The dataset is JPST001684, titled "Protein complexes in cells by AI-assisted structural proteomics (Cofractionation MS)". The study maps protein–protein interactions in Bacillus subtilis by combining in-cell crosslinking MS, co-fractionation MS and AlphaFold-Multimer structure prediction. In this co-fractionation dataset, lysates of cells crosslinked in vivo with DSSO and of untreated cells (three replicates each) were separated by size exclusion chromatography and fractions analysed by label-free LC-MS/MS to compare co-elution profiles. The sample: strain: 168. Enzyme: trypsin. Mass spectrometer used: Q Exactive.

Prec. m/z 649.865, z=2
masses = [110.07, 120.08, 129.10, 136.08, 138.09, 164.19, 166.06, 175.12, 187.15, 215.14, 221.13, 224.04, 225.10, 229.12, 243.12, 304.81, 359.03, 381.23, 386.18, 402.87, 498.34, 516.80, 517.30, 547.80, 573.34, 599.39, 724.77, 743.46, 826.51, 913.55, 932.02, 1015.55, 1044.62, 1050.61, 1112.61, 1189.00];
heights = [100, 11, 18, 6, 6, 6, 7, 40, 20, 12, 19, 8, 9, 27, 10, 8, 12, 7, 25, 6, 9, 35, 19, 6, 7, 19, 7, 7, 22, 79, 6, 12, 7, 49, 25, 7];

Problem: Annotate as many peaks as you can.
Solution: 175.12: y1 | 498.34: y4 | 599.39: y5 | 826.51: y7 | 913.55: y8 | 1050.61: y9 | 386.18: b3 | 516.80: y9-H2O++ | 517.30: y9-NH3++ | 221.13: a2 | 187.15: IT-CO internal | 215.14: IT internal | 225.10: HS internal | 110.07: immonium H | 120.08: immonium F

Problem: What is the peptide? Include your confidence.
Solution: TFHSNITPILR
P(correct): 99%

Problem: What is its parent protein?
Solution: Protein-arginine kinase activator protein (mcsA, P37569), residues 105 to 115.

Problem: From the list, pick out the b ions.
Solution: b3.

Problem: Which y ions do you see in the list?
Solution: y1, y4, y5, y7, y8 and y9.

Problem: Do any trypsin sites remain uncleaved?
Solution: No missed cleavages.